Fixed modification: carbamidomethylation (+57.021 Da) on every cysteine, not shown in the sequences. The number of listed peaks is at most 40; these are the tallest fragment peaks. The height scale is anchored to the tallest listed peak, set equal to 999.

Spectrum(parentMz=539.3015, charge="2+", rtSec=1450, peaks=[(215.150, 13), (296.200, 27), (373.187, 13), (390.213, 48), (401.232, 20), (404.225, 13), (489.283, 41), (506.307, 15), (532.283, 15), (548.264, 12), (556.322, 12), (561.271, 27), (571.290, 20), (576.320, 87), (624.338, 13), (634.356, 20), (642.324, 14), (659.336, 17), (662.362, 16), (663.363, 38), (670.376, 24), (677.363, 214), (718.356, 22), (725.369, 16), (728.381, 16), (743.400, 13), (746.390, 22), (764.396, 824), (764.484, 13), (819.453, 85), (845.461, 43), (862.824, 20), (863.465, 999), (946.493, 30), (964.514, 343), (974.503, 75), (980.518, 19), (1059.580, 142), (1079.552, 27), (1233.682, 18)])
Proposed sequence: LTVSTSVWGK
Est. probability: 99%
Close rivals: none close
Mods: none
Elemental formula: C49H80N12O15
Calculated monoisotopic mass: 1076.5866 Da
Mass error: +1.7 ppm
Intensity explained: 79%
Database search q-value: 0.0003
Neutral mass: 1076.588 Da
Residues whose order the peaks leave open: W8-K10
Interpreted peaks: b3-H2O (296.200), y3-NH3 (373.187), y3 (390.213), y4 (489.283), y5 (576.320), b7-H2O (670.376), y6 (677.363), y7-H2O (746.390), y7 (764.396), y8-H2O (845.461), y8 (863.465), y9-H2O (946.493), y9 (964.514)

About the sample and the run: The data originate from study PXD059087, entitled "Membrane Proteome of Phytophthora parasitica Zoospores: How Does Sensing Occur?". The sample analysed here came from Phytophthora nicotianae. The digesting enzyme was trypsin. Acquisition instrument: timsTOF Pro.